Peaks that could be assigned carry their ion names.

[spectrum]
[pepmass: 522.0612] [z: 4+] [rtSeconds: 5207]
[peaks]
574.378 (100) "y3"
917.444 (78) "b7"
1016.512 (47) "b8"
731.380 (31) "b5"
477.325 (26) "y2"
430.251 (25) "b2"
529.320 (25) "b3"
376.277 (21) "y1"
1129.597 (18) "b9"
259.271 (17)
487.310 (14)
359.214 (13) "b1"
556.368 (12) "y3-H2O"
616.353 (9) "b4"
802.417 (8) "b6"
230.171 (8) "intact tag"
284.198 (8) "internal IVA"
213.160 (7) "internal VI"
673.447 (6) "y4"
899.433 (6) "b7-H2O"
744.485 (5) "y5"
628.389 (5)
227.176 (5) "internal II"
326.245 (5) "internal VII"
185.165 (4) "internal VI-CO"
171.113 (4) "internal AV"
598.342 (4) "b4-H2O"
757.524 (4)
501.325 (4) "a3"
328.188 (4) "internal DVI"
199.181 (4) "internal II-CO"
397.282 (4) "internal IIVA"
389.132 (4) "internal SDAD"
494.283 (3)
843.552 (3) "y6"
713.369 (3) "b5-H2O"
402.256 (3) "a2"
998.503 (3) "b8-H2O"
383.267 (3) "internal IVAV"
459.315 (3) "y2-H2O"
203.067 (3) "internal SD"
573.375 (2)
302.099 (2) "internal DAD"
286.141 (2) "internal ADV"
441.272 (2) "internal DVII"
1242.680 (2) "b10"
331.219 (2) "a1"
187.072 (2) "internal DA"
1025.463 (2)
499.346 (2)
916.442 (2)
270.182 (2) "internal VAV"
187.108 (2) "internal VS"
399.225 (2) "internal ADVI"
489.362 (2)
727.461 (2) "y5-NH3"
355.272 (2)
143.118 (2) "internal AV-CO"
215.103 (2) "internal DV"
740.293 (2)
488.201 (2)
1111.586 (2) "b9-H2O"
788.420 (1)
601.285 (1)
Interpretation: (+229.16)-EAVSDADVIIVAVPTK(+229.16) (0.99)
Modifications: a TMT 6/10/11-plex tag on the N-terminus and a TMT 6/10/11-plex tag on K16 | Precursor error: +1.1 ppm | Cleavages seen: 15 of 15 | Protein match: Glycerol-3-phosphate dehydrogenase [NAD(P)+] (gpsA, P46919) | Measured neutral mass: 2084.216 Da | Stretches of unproven order: none

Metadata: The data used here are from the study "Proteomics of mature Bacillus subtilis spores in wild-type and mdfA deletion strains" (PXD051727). Taxon: Bacillus subtilis PY79. Sample details: strain: PY79; material: mature spores; extract: high pH reversed-phase peptide fraction; fraction: 3. Proteins were proteolysed with trypsin. Instrument for these spectra: Orbitrap Fusion.